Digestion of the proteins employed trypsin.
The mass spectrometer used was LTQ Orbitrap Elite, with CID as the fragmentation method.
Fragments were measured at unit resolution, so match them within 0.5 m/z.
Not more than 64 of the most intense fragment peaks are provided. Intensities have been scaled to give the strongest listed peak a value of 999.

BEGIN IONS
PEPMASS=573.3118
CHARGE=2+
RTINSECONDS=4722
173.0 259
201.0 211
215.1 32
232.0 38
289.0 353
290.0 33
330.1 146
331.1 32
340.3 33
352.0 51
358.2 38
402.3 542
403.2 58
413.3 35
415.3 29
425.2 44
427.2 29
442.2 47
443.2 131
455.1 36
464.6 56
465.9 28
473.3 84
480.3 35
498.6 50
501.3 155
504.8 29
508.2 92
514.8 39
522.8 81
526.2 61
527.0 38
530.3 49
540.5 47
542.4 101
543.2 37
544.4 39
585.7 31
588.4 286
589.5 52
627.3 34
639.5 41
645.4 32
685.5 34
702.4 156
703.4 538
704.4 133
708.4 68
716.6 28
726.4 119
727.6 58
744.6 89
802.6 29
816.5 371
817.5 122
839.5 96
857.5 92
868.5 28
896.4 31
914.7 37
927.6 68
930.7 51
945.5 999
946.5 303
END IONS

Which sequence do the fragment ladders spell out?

The precursor at m/z 573.3118 with charge 2+ has a neutral mass of 1144.609 Da.

The y ions, taken from the C-terminus, build up from water plus a proton (19.018):
y2 232.0: +213.0 = a gap that may be G + R, or N + V (this step gives no order)
y3 289.0: +57.0 = G
y4 402.3: +113.3 = L/I
y5 501.3: +99.0 = V
y6 588.4: +87.1 = S
y7 703.4: +115.0 = D
y8 816.5: +113.1 = L/I
y9 945.5: +129.0 = E
Step from the last y ion to MH+: 200.1 = a gap that may be A + E, or C + P, or L/I + S, or T + V (this step gives no order)

With a proton (1.007) as the starting point, the b ladder from the N-terminus reads:
b2 201.0: +200.0 = a gap that may be A + E, or C + P, or L/I + S, or T + V (this step gives no order)
b3 330.1: +129.1 = E
b4 443.2: +113.1 = L/I
b6 645.4: +202.2 = a gap that may be A + M, or C + V, or D + S, or T + T (this step gives no order)
b8 857.5: +212.1 = a gap that may be D + P, or L/I + V (this step gives no order)
b9 914.7: +57.2 = G
End of the b ladder to MH+ - H2O: 212.9 = a gap that may be G + R, or N + V (this step gives no order)

These singly charged ions give only part of the sequence: <gap 200.0>ELDSVLG<gap 213.0>. Mass does not tell L from I, so L stands for either.

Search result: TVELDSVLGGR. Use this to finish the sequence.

200.0: TV, 200.116 by calculation
213.0: GR, 213.123 by calculation
Peptide mass: 1144.609 Da (calculated).

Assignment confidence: 99%
Peak assignments: y2 = 232.0 | y3 = 289.0 | y4 = 402.3 | y5 = 501.3 | y6 = 588.4 | y7 = 703.4 | y8 = 816.5 | y9 = 945.5 | y9++ = 473.3 | y10++ = 522.8 | b2 = 201.0 | b3 = 330.1 | b4 = 443.2 | b6 = 645.4 | b8 = 857.5 | b9 = 914.7 | y2-NH3 = 215.1 | y7-H2O = 685.5 | y9-H2O = 927.6 | b4-H2O = 425.2 | b6-H2O = 627.3 | b7-H2O = 726.4 | b8-H2O = 839.5 | b9-H2O = 896.4 | a2 = 173.0 | a4 = 415.3 | a5 = 530.3 | y4 isotope = 403.2 | y6 isotope = 589.5 | y7 isotope = 704.4 | b7-H2O isotope = 727.6 | y8 isotope = 817.5 | y9 isotope = 946.5